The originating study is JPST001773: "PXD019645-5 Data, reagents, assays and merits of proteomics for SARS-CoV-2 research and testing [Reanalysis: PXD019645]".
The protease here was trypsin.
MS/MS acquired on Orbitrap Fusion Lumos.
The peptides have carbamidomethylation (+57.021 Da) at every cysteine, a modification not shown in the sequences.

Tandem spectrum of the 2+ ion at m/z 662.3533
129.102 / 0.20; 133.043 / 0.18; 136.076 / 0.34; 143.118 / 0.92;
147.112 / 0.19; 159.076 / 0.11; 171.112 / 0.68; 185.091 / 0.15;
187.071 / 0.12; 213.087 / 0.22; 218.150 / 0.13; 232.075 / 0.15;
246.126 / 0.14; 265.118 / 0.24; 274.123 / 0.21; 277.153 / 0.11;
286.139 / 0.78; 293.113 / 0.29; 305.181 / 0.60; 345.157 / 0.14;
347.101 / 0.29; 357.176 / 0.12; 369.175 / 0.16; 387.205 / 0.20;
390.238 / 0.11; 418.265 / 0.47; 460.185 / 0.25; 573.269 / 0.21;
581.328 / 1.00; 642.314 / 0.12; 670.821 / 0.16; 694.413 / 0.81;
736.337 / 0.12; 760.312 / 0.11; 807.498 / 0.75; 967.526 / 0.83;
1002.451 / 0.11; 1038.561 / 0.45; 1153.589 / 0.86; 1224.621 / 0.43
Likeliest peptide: VADACLIYLSAK [confident]
Modified residues: only the fixed ones
Theoretical neutral mass: 1322.6904 Da
Share of listed intensity explained: 86%
Bonds covered: 11 of 11
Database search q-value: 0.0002
Neutral mass: 1322.692 Da
Residues the ladder does not order: none
Matched peaks: 147.112 y1, 218.150 y2, 305.181 y3, 418.265 y4, 581.328 y5, 694.413 y6, 807.498 y7, 967.526 y8, 1038.561 y9, 1153.589 y10, 1224.621 y11, 171.112 b2, 286.139 b3, 357.176 b4, 129.102 y1-H2O, 143.118 a2, 159.076 int. SA, 187.071 int. AD, 232.075 int. AC, 246.126 int. CL-CO, 274.123 int. CL, 277.153 int. IY, 345.157 int. ACL, 347.101 int. DAC, 387.205 int. CLI, 390.238 int. LIY, 460.185 int. DACL, 133.043 immonium C(cam), 136.076 immonium Y